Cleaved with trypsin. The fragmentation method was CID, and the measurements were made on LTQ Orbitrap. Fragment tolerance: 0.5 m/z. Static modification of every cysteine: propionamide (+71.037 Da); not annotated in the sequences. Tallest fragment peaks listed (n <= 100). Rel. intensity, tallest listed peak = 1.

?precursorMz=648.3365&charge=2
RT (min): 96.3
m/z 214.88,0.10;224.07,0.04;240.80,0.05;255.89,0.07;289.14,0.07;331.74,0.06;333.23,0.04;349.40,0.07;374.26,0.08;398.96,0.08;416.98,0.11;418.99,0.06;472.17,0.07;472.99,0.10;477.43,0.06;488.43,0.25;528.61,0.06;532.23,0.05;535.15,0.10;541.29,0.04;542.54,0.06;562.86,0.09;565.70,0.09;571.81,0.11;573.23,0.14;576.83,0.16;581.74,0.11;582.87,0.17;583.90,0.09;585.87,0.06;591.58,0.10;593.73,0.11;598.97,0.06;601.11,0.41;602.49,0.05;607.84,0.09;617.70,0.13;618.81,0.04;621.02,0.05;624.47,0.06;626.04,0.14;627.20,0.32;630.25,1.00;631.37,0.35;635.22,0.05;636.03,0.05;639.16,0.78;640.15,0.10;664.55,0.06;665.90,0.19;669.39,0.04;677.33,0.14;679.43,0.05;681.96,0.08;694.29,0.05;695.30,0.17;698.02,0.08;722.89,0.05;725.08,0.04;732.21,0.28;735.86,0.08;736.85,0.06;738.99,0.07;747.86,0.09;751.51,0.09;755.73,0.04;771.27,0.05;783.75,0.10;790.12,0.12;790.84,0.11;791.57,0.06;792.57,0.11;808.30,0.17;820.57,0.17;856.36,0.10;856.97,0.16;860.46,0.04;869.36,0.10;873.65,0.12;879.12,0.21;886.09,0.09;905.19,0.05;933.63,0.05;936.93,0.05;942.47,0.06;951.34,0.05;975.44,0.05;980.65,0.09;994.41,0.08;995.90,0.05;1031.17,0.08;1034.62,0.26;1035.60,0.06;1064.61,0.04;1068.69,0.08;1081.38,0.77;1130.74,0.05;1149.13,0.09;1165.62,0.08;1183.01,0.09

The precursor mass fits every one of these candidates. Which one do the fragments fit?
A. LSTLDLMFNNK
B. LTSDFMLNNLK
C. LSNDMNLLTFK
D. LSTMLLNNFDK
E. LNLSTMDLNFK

Best fit: B
b and y ions with a match: 5 for A, 15 for B, 5 for C, 5 for D and 6 for E.

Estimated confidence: near certain, 99%
Assigned peaks: {"639.16": "precursor-H2O++", "1081.38": "y9", "601.11": "y5", "732.21": "y6", "879.12": "y7", "695.30": "b6", "808.30": "b7", "790.12": "b7-H2O", "416.98": "b4", "591.58": "y10++", "214.88": "b2", "374.26": "y3", "994.41": "y8", "398.96": "b4-H2O", "905.19": "b8-NH3"}